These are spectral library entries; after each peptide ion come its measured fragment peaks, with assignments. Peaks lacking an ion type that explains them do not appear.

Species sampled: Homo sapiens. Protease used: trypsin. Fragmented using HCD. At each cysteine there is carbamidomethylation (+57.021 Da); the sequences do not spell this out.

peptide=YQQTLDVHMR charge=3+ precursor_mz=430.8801
101.071 <6.13> "Q immonium"
104.053 <7.29> "M immonium"
110.072 <58.30> "H immonium"
136.076 <100.00> "Y immonium"
175.119 <11.54> "y1"
201.123 <2.07> "int(LD-CO)"
222.113 <9.55> "y3^2"
229.116 <2.44> "int(LD)"
237.134 <3.64> "int(VH)"
271.646 <2.81> "y4^2"
274.120 <2.00> "b2-H2O"
306.159 <13.45> "y2"
385.704 <1.91> "y6^2"
443.217 <16.38> "y3"
491.246 <6.87> "y8-H2O^2"
542.287 <21.41> "y4"
555.270 <3.31> "y9-H2O^2"
657.312 <21.84> "y5"
770.386 <7.14> "y6"
871.437 <7.68> "y7"
Confidence in the match: 0.99

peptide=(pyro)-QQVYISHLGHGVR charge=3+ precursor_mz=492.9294
101.072 <6.33> "Q immonium"
110.072 <37.16> "H immonium"
112.088 <1.65> "R-NH3 immonium"
136.076 <71.44> "Y immonium"
158.093 <1.62> "y1-NH3"
173.129 <4.18> "int(IS-CO)"
175.119 <20.39> "y1"
183.113 <1.80> "int(IS-H2O)"
195.088 <6.73> "int(GH)"
197.104 <5.98> "int(SH-CO)"
201.124 <4.57> "int(IS)"
212.103 <25.81> "a2"
222.088 <1.95> "b2-H2O"
223.072 <8.69> "b2-NH3"
223.156 <2.43> "int(HL-CO)"
225.099 <41.16> "int(SH)"
235.144 <14.39> "int(VY-CO)"
240.098 <100.00> "b2"
249.160 <27.49> "int(YI-CO)"
251.151 <4.78> "int(HL)"
263.139 <10.42> "int(VY)"
277.155 <5.47> "int(YI)"
311.171 <31.25> "a3"
320.172 <4.26> "int(ISH-H2O)"
331.209 <11.38> "y3"
338.183 <20.90> "int(ISH)"
339.167 <56.69> "b3"
388.220 <21.25> "y7^2"
422.730 <3.88> "y8-H2O^2"
431.736 <44.87> "y8^2"
451.268 <3.61> "int(ISHL)"
468.268 <12.46> "y4"
474.236 <4.73> "a4"
479.273 <2.34> "y9-H2O^2"
488.278 <22.72> "y9^2"
501.247 <4.13> "int(YISH)"
502.231 <10.09> "b4"
525.290 <81.10> "y5"
560.806 <1.75> "y10-H2O^2"
569.811 <42.21> "y10^2"
619.344 <8.18> "y11^2"
638.374 <69.97> "y6"
775.434 <14.62> "y7"
821.399 <4.85> "b7-H2O"
844.458 <2.04> "y8-H2O"
862.466 <37.87> "y8"
975.550 <6.40> "y9"
Confidence in the match: 0.99

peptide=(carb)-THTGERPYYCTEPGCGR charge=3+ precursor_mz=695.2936
145.061 <3.84> "b1"
175.119 <5.35> "y1"
264.109 <6.98> "b2-H2O"
273.625 <8.65> "y5^2"
282.120 <16.18> "b2"
383.169 <6.05> "b3"
449.201 <7.25> "y4"
546.244 <59.81> "y5"
647.275 <46.10> "y16^3"
654.772 <4.91> "b10^2"
689.291 <42.89> "parent-H2O^3"
689.625 <61.44> "parent-NH3^3"
760.817 <6.49> "b12-H2O^2"
769.813 <7.75> "b12^2"
776.340 <5.58> "y7"
851.359 <58.85> "y14^2"
892.885 <5.07> "y15-H2O^2"
893.384 <7.13> "y15-NH3^2"
901.881 <100.00> "y15^2"
936.375 <8.01> "y8"
Confidence in the match: 0.99

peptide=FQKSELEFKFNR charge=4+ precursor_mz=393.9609
102.056 <6.44> "E immonium"
120.081 <100.00> "F immonium"
158.093 <2.15> "y1-NH3"
175.119 <29.81> "y1"
272.137 <1.65> "y2-NH3"
276.135 <2.22> "b2"
282.665 <2.72> "y4^2"
289.161 <8.17> "y2"
356.200 <12.63> "y5^2"
411.720 <7.67> "y6-H2O^2"
420.721 <2.41> "y6^2"
433.234 <1.77> "y10^3"
436.230 <30.62> "y3"
477.264 <6.16> "y7^2"
496.249 <2.64> "b8-H2O^2"
564.324 <12.02> "y4"
585.303 <12.40> "y9^2"
711.393 <8.19> "y5"
840.431 <5.27> "y6"
Confidence in the match: 0.99

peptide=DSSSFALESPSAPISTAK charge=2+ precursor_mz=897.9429
120.082 <29.64> "F immonium"
129.103 <4.68> "y1-H2O"
147.114 <4.40> "y1"
157.134 <3.12> "int(AL-CO)"
175.072 <4.63> "a2"
183.150 <5.10> "int(PI-CO)"
185.057 <4.76> "b2-H2O"
185.130 <3.37> "int(AL)"
203.067 <15.52> "b2"
207.114 <4.82> "int(SF-CO)"
211.145 <4.81> "int(PI)"
218.151 <3.41> "y2"
219.114 <7.98> "int(FA)"
235.109 <6.12> "int(SF)"
243.135 <3.76> "int(LE)"
272.089 <8.76> "b3-H2O"
288.135 <8.11> "int(SFA-H2O)"
304.130 <8.68> "int(SSF-H2O)"
306.145 <6.96> "int(SFA)"
322.142 <4.10> "int(SSF)"
359.120 <8.14> "b4-H2O"
393.177 <4.81> "int(SSFA)"
406.232 <26.78> "y4"
506.190 <7.75> "b5-H2O"
577.228 <6.74> "b6-H2O"
595.238 <16.22> "b6"
598.361 <4.86> "y6-H2O"
616.370 <82.71> "y6"
687.406 <22.09> "y7"
774.433 <6.68> "y8"
853.473 <4.56> "y9-H2O"
871.490 <100.00> "y9"
958.523 <88.23> "y10"
1069.555 <16.80> "y11-H2O"
1087.573 <39.53> "y11"
1200.649 <21.55> "y12"
1271.691 <14.10> "y13"
Confidence in the match: 0.99